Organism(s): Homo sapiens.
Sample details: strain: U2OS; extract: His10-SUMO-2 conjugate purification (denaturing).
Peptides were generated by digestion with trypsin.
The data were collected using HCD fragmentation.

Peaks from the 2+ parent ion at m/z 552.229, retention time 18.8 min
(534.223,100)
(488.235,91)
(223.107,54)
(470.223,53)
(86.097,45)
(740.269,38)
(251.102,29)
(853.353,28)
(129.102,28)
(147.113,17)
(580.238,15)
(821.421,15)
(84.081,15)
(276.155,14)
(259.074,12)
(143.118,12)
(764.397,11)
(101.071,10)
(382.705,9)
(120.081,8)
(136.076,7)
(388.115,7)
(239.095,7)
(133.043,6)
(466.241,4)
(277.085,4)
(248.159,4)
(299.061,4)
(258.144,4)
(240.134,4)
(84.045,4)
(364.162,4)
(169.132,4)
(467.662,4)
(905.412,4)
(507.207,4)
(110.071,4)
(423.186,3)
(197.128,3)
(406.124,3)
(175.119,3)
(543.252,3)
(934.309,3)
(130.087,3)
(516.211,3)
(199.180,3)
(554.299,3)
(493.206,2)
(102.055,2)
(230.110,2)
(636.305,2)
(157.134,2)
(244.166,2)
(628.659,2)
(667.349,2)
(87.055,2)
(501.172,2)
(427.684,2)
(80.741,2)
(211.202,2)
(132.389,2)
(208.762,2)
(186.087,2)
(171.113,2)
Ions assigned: E-H2O immonium = 84.045, K-NH3 immonium = 84.081, L/I immonium = 86.097, E immonium = 102.055, y1-H2O = 129.102, y1-NH3 = 130.087, C(cam) immonium = 133.043, Y immonium = 136.076, y1 = 147.113, a2 = 223.107, b2 = 251.102, y3 = 364.162, y4 = 493.206, y5 = 580.238, y6 = 740.269, y7 = 853.353
Rank 1: SYIC[Carbamidomethyl]SEC[Carbamidomethyl]GK
Match probability: 50%
Could also be: SYLC[Carbamidomethyl]SEC[Carbamidomethyl]GK, 50%
Mass alone cannot separate the I and L versions.
Measured neutral mass: 1102.443 Da